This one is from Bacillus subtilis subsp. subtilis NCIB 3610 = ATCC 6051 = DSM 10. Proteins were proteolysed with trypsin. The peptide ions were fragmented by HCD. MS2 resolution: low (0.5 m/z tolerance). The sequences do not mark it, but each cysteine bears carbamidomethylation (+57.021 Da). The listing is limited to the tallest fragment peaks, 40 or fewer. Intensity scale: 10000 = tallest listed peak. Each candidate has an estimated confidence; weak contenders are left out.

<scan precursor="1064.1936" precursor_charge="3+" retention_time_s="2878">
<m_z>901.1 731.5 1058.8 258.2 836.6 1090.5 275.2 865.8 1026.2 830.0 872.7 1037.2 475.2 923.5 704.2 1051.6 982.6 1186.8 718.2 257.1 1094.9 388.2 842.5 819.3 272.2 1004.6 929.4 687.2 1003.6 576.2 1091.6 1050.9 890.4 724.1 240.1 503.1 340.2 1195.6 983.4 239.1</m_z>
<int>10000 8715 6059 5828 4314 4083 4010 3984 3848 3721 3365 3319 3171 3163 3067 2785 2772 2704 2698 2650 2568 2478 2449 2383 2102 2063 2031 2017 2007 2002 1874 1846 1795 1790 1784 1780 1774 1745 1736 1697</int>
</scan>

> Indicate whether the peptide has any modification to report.
The answer is no.

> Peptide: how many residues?
26 residues long.

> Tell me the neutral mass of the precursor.
The neutral mass is 3189.559 Da, from (m/z − 1.00728) × 3.

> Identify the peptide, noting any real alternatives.
DRLFWTQTFEHPLEYHSLADQTSLQK, probability 0.99

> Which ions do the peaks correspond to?
- 257.1: y2-H2O
- 272.2: b2
- 275.2: y2
- 388.2: y3
- 475.2: y4
- 576.2: y5
- 704.2: y6
- 718.2: b5
- 731.5: b11++
- 819.3: y7 or b6
- 830.0: b20+++
- 836.6: b13++
- 865.8: y15++
- 872.7: b21+++
- 890.4: y8
- 901.1: b14++
- 929.4: b7-H2O
- 982.6: b15++
- 1003.6: y9
- 1026.2: y25+++
- 1050.9: b16++
- 1090.5: y10
- 1091.6: y10 isotope
- 1094.9: b17++
- 1186.8: y20++ or b19++
- 1195.6: b9

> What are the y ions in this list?
y2, y3, y4, y5, y6, y8, y9, y10, y15 and y25.